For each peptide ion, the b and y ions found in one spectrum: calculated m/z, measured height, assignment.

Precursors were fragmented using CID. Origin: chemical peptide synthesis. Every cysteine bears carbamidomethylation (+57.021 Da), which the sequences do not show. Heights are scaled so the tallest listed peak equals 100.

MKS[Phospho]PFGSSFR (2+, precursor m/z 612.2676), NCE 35
1. 1092.487,1 <y9>
2. 1049.416,1 <b9>
3. 964.392,28 <y8>
4. 815.316,1 <b7>
5. 797.394,100 <y7>
6. 728.284,2 <b6>
7. 700.341,5 <y6>
8. 671.262,4 <b5>
9. 553.273,16 <y5>
10. 546.747,13 <y9²⁺>
11. 524.194,2 <b4>
12. 496.251,7 <y4>
13. 482.700,2 <y8²⁺>
14. 427.141,10 <b3>
15. 409.219,7 <y3>
16. 399.201,3 <y7²⁺>
17. 322.187,3 <y2>
18. 260.143,32 <b2>

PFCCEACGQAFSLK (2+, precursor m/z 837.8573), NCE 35
1. 1577.655,6 <y13>
2. 1528.602,11 <b13>
3. 1430.586,58 <y12>
4. 1415.518,12 <b12>
5. 1328.486,32 <b11>
6. 1270.555,72 <y11>
7. 1181.417,22 <b10>
8. 1110.380,84 <b9>
9. 982.322,29 <b8>
10. 981.482,100 <y9>
11. 925.300,29 <b7>
12. 910.445,92 <y8>
13. 789.331,20 <y13²⁺>
14. 765.269,43 <b6>
15. 750.414,81 <y7>
16. 715.797,83 <y12²⁺>
17. 694.232,33 <b5>
18. 693.393,18 <y6>
19. 635.781,6 <y11²⁺>
20. 565.334,59 <y5>
21. 555.766,2 <y10²⁺>
22. 494.297,34 <y4>
23. 455.726,3 <y8²⁺>
24. 405.159,27 <b3>
25. 375.711,4 <y7²⁺>
26. 347.229,36 <y3>
27. 260.197,7 <y2>
28. 245.128,5 <b2>

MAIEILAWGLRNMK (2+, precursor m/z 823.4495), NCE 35
1. 1499.786,25 <b13>
2. 1368.746,18 <b12>
3. 1330.730,15 <y11>
4. 1254.703,25 <b11>
5. 1201.687,27 <y10>
6. 1098.602,12 <b10>
7. 1088.603,70 <y9>
8. 985.518,15 <b9>
9. 975.519,100 <y8>
10. 928.496,18 <b8>
11. 904.482,92 <y7>
12. 757.929,25 <y13²⁺>
13. 750.397,27 <b13²⁺>
14. 742.417,35 <b7>
15. 722.411,45 <y12²⁺>
16. 718.403,95 <y6>
17. 684.876,10 <b12²⁺>
18. 671.380,27 <b6>
19. 665.869,15 <y11²⁺>
20. 661.381,18 <y5>
21. 627.855,15 <b11²⁺>
22. 601.347,18 <y10²⁺>
23. 558.296,27 <b5>
24. 548.297,27 <y4>
25. 544.805,10 <y9²⁺>
26. 488.263,8 <y8²⁺>
27. 452.745,5 <y7²⁺>
28. 445.212,22 <b4>
29. 392.196,12 <y3>
30. 316.169,12 <b3>

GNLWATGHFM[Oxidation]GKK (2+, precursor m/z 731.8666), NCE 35
1. 1316.620,3 <b12>
2. 1188.526,1 <b11>
3. 1178.578,3 <y10>
4. 1131.504,2 <b10>
5. 992.498,12 <y9>
6. 984.469,2 <b9>
7. 921.461,10 <y8>
8. 837.400,2 <b8>
9. 820.413,7 <y7>
10. 763.392,2 <y6>
11. 703.356,3 <y12²⁺>
12. 700.341,100 <b7>
13. 658.814,3 <b12²⁺>
14. 646.334,7 <y11²⁺>
15. 643.320,3 <b6>
16. 626.333,5 <y5>
17. 589.792,8 <y10²⁺>
18. 542.272,3 <b5>
19. 496.753,1 <y9²⁺>
20. 479.265,2 <y4>
21. 471.235,5 <b4>
22. 332.229,2 <y3>
23. 285.156,3 <b3>

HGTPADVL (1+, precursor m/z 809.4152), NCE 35
1. 678.321,100 <b7>
2. 672.356,5 <y7>
3. 615.335,31 <y6>
4. 579.252,62 <b6>
5. 514.287,81 <y5>
6. 464.225,7 <b5>
7. 346.197,1 <y3>
8. 296.135,12 <b3>

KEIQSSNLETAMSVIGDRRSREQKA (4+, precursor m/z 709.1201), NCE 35
1. 1804.945,1 <y16>
2. 1232.122,2 <y22²⁺>
3. 1201.606,2 <b11>
4. 1168.093,6 <y21²⁺>
5. 1130.569,1 <b10>
6. 1124.577,2 <y20²⁺>
7. 1102.060,5 <b20²⁺>
8. 1081.061,2 <y19²⁺>
9. 1030.586,3 <y8>
10. 1029.521,4 <b9>
11. 1024.039,1 <y18²⁺>
12. 967.497,5 <y17²⁺>
13. 915.475,8 <b24³⁺>
14. 902.976,100 <y16²⁺>
15. 900.479,6 <b8>
16. 874.485,2 <y7>
17. 872.777,11 <b23³⁺>
18. 859.445,52 <y23³⁺>
19. 852.452,6 <y15²⁺>
20. 844.930,6 <b16²⁺>
21. 830.091,7 <b22³⁺>
22. 821.750,28 <y22³⁺>
23. 816.934,22 <y14²⁺>
24. 787.394,8 <b7>
25. 779.064,11 <y21³⁺>
26. 759.877,2 <b14²⁺>
27. 751.413,8 <y13²⁺>
28. 750.054,9 <y20³⁺>
29. 735.043,2 <b20³⁺>
30. 721.043,3 <y19³⁺>
31. 718.384,2 <y6>
32. 683.029,8 <y18³⁺>
33. 673.352,8 <b6>
34. 666.827,3 <b12²⁺>
35. 658.363,3 <y11²⁺>
36. 653.998,2 <b18³⁺>
37. 645.334,5 <y17³⁺>
38. 631.352,1 <y5>
39. 602.320,12 <y16³⁺>
40. 601.307,2 <b11²⁺>
41. 586.320,8 <b5>
42. 573.310,3 <y9²⁺>
43. 568.637,2 <y15³⁺>
44. 565.788,2 <b10²⁺>
45. 544.958,3 <y14³⁺>
46. 515.797,26 <y8²⁺>
47. 515.264,3 <b9²⁺>
48. 499.287,3 <b4>
49. 472.267,2 <y12³⁺>
50. 450.743,1 <b8²⁺>
51. 437.746,1 <y7²⁺>
52. 371.229,3 <b3>
53. 344.200,10 <y8³⁺>
54. 258.145,2 <b2>
55. 240.133,4 <y6³⁺>

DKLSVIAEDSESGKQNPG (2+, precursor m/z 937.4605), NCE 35
1. 1701.829,6 <b16>
2. 1630.792,4 <y16>
3. 1587.786,6 <b15>
4. 1517.708,8 <y15>
5. 1459.728,7 <b14>
6. 1430.676,5 <y14>
7. 1331.607,29 <y13>
8. 1274.611,8 <b12>
9. 1218.523,38 <y12>
10. 1187.579,14 <b11>
11. 1147.486,14 <y11>
12. 1058.536,5 <b10>
13. 1018.444,13 <y10>
14. 971.504,24 <b9>
15. 903.417,29 <y9>
16. 899.945,34 <b17²⁺>
17. 879.947,66 <y17²⁺>
18. 856.477,20 <b8>
19. 851.418,100 <b16²⁺>
20. 816.385,5 <y8>
21. 815.900,10 <y16²⁺>
22. 794.397,10 <b15²⁺>
23. 759.358,3 <y15²⁺>
24. 730.367,3 <b14²⁺>
25. 727.435,12 <b7>
26. 715.842,3 <y14²⁺>
27. 687.342,15 <y7>
28. 666.307,2 <y13²⁺>
29. 656.398,18 <b6>
30. 600.310,7 <y6>
31. 594.293,1 <b11²⁺>
32. 574.247,1 <y11²⁺>
33. 543.289,13 <y5>
34. 509.725,2 <y10²⁺>
35. 486.256,2 <b9²⁺>
36. 452.212,2 <y9²⁺>
37. 444.245,3 <b4>
38. 415.194,2 <y4>
39. 357.213,4 <b3>
40. 287.135,2 <y3>

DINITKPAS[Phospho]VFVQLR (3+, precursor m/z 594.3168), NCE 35
1. 1119.545,2 <b10>
2. 1096.555,2 <y9>
3. 928.465,1 <y7>
4. 803.916,2 <b14²⁺>
5. 776.916,67 <y13²⁺>
6. 747.374,2 <b13²⁺>
7. 719.895,19 <y12²⁺>
8. 685.388,2 <b6>
9. 683.344,3 <b12²⁺>
10. 663.352,100 <y11²⁺>
11. 662.398,6 <y5>
12. 633.810,3 <b11²⁺>
13. 612.829,9 <y10²⁺>
14. 560.276,2 <b10²⁺>
15. 557.293,6 <b5>
16. 548.781,13 <y9²⁺>
17. 515.330,17 <y4>
18. 500.255,5 <y8²⁺>
19. 464.736,1 <y7²⁺>
20. 456.245,16 <b4>
21. 416.262,9 <y3>
22. 343.161,14 <b3>
23. 331.703,3 <y5²⁺>
24. 288.203,2 <y2>
25. 229.118,10 <b2>